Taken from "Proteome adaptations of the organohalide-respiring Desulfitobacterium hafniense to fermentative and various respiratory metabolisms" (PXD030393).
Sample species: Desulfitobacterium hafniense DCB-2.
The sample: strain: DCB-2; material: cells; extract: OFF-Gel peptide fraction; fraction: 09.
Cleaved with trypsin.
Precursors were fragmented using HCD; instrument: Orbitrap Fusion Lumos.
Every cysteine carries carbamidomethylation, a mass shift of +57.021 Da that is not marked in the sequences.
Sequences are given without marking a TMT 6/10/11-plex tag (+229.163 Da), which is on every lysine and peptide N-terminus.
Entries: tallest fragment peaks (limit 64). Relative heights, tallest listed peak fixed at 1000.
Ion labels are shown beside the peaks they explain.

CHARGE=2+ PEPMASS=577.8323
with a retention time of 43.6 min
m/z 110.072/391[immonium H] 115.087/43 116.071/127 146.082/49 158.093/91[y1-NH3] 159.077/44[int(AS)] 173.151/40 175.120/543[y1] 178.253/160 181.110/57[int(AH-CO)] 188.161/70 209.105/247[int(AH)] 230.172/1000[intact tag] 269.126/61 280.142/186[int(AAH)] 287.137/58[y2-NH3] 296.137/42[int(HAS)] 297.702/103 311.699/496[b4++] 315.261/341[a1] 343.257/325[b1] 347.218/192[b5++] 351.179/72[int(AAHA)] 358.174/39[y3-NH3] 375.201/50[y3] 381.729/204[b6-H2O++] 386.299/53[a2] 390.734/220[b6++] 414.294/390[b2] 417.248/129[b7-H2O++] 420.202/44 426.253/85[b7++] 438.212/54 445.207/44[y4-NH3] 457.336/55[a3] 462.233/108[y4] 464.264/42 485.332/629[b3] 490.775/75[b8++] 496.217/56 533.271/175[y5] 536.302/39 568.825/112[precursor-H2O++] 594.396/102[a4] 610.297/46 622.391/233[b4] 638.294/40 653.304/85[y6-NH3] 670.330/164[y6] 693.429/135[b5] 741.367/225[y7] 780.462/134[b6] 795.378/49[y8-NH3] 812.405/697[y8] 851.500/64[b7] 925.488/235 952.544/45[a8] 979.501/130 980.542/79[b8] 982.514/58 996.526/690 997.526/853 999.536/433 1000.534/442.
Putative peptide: IAAHASAER (confident, 99%)
PTMs: only the fixed ones
Monoisotopic mass: 1153.6407 Da
Explained intensity: 69%
Bond coverage: 8 of 8
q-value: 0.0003
Peptide ends: one end was not made by the enzyme